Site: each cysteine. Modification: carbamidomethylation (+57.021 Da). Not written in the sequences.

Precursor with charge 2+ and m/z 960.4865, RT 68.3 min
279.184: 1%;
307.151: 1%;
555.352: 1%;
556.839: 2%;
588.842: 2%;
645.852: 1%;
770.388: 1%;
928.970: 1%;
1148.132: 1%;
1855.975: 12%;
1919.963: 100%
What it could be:
1. (-17.03)-QTTSAASDVFM(+15.99)ARPILGR [low, 60%]
Observed mass: 1918.958 Da
Assigned peaks:
279.184: 1% <none>;
307.151: 1% <none>;
555.352: 1% <y5>;
556.839: 2% <none>;
588.842: 2% <none>;
645.852: 1% <y11(2+)>;
770.388: 1% <none>;
928.970: 1% <none>;
1148.132: 1% <none>;
1855.975: 12% <none>;
1919.963: 100% <p>

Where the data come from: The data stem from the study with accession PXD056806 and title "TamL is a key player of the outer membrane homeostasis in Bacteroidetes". Organism: Flavobacterium johnsoniae. Experimental condition: medium: CYE medium. enzyme=trypsin. Mass spectrometer: timsTOF Pro.